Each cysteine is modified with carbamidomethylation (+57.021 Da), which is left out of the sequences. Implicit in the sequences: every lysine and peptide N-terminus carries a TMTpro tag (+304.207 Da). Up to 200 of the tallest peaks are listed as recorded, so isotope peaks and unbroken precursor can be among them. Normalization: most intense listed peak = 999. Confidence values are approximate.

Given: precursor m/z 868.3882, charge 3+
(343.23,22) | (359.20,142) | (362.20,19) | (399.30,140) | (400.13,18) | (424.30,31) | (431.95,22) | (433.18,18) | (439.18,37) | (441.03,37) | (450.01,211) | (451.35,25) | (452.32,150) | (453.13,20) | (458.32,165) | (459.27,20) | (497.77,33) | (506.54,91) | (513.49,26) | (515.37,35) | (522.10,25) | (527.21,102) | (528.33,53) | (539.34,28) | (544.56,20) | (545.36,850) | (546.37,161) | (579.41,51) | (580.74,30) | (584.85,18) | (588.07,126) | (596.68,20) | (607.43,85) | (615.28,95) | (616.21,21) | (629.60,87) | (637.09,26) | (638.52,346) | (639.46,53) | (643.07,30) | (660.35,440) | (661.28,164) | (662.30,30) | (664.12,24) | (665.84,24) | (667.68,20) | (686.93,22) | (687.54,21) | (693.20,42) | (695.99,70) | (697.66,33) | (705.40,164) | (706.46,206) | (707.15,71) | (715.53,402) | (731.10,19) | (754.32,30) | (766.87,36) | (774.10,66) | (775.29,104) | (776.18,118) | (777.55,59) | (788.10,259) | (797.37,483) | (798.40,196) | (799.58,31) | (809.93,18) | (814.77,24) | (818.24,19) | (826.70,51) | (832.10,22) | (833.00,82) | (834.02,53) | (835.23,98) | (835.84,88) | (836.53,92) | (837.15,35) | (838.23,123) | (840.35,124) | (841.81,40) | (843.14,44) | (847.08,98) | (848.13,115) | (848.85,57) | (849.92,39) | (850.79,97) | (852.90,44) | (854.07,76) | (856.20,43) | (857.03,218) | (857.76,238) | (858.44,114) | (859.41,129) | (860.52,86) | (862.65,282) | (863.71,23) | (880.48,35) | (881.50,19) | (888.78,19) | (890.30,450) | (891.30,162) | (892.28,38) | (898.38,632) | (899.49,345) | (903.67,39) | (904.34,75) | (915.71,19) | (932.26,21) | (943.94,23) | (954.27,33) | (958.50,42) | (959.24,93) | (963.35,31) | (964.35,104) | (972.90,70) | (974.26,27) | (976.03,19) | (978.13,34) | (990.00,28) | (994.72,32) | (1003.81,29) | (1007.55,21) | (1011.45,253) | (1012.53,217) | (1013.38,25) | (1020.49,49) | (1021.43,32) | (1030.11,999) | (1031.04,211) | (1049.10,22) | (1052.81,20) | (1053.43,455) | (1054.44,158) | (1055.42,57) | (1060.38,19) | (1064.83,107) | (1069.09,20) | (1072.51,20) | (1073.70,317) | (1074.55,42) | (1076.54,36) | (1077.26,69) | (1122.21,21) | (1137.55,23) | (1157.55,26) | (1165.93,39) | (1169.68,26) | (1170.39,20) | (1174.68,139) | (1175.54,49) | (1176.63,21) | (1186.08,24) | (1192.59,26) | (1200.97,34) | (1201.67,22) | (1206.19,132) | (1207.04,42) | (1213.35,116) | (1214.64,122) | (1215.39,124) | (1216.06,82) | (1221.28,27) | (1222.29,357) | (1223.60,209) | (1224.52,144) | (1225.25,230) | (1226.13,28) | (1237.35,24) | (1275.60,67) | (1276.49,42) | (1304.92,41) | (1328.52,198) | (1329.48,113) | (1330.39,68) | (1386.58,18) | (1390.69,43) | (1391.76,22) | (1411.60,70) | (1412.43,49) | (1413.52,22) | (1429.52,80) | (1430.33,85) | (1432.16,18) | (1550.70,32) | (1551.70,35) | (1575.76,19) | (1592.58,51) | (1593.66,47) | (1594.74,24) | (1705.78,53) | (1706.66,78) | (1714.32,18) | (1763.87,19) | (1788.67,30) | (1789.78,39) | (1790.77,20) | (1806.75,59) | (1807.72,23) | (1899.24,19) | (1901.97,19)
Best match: FYCDYCDTYLTHDSPSVR (99%)
Formula: C108[13C]7H164N26[15N]2O37S2 | Calculated mass: 2602.1429 Da | Matched intensity: 55% | Source protein: U1 small nuclear ribonucleoprotein C (SNRPC, P09234) | Protein positions: 4-21 | Organism: Homo sapiens | Order not fixed by the main ion series: P15-V17
Annotated peaks: 343.23 y3-H2O, 399.30 y7(2+), 424.30 a1, 452.32 b1, 453.13 b1+i, 458.32 y4, 459.27 y4+i, 506.54 y9(2+), 527.21 y5-H2O or b5(2+), 545.36 y5, 546.37 y5+i, 588.07 y10(2+), 607.43 b6(2+), 615.28 b2, 616.21 b2+i, 638.52 y11(2+), 660.35 y6, 661.28 y6+i, 715.53 b8(2+), 775.29 b3, 776.18 y13(2+), 797.37 y7, 798.40 y7+i, 857.76 y14(2+), 862.65 parent-H2O(3+), 890.30 b4, 891.30 b4+i, 898.38 y8, 899.49 y8+i, 1011.45 y9, 1030.11 b13(2+), 1053.43 b5, 1054.44 b5+i, 1073.70 b14(2+), 1076.54 y17(2+), 1174.68 y10, 1175.54 y10+i, 1206.19 b17-H2O(2+), 1213.35 b6, 1215.39 b17(2+), 1275.60 y11, 1276.49 y11+i, 1328.52 b7, 1329.48 b7+i, 1390.69 y12, 1391.76 y12+i, 1429.52 b8, 1430.33 b8+i, 1550.70 y13, 1551.70 y13+i, 1592.58 b9, 1593.66 b9+i, 1705.78 b10, 1806.75 b11, 1807.72 b11+i

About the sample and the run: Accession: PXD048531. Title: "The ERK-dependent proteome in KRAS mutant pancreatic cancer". This one is from Homo sapiens. The sample: material: cultured cells; health: pancreatic ductal adenocarcinoma (KRAS mutant); extract: total peptides (global proteome); multiplexed conditions: SCH772984 1 uM vs vehicle (DMSO), 1 h and 24 h; fraction: 16. Enzymatic digestion was performed using trypsin. For these measurements the instrument was Orbitrap Fusion Lumos and fragmentation was done by CID. Fragment masses are of low resolution, good to about 0.5 m/z.